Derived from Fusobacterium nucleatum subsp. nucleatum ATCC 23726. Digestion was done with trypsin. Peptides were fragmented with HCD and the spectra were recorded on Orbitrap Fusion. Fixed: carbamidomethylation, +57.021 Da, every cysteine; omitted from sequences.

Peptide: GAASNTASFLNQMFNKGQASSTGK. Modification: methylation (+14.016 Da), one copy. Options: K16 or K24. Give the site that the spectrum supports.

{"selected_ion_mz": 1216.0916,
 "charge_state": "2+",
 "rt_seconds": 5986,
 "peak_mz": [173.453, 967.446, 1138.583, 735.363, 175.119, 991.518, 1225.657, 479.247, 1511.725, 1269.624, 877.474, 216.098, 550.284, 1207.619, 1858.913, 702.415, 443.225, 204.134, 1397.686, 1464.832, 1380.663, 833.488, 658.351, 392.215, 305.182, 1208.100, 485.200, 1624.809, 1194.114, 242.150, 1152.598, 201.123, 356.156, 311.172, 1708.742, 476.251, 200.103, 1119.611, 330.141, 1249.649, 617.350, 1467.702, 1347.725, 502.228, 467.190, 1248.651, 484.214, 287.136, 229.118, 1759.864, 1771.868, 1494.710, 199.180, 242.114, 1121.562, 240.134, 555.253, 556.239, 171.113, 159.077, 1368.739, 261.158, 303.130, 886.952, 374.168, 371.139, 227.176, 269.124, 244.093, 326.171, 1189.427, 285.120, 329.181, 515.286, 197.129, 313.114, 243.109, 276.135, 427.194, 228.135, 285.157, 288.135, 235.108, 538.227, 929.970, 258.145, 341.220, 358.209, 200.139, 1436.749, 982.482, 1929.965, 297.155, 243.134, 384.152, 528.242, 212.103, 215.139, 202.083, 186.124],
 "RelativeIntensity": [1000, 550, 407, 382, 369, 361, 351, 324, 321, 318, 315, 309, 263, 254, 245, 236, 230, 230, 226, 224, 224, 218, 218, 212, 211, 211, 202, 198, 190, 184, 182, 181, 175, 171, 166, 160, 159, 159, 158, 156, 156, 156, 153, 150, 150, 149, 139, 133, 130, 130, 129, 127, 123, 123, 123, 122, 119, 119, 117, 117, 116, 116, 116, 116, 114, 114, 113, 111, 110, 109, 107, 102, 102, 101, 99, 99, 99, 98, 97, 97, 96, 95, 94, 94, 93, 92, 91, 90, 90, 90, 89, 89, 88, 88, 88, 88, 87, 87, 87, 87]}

The modification lies on K16, hence GAASNTASFLNQMFNK(me)GQASSTGK. y5+ at 479.247, y6+ at 550.284 and y8+ at 735.363 can be explained by K16 but not by K24.

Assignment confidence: highly likely
Peak annotations: y2-H2O+ at 186.124; b3+ at 200.103; y2+ at 204.134; b4-H2O+ at 269.124; int(SNT-H2O) at 285.120; b4+ at 287.136; int(SNT) at 303.130; y3+ at 305.182; int(ASNT) at 374.168; b5-NH3+ at 384.152; y4+ at 392.215; y5+ at 479.247; b6-H2O+ at 484.214; b6-NH3+ at 485.200; b6+ at 502.228; y6+ at 550.284; b7-H2O+ at 555.253; b7-NH3+ at 556.239; y8+ at 735.363; y9+ at 877.474; y10+ at 991.518; y11-NH3+ at 1121.562; y11+ at 1138.583; y12+ at 1269.624; y13-NH3+ at 1380.663; y13+ at 1397.686; y14-NH3+ at 1494.710; y14+ at 1511.725; y15+ at 1624.809; y16+ at 1771.868; y17+ at 1858.913; y18+ at 1929.965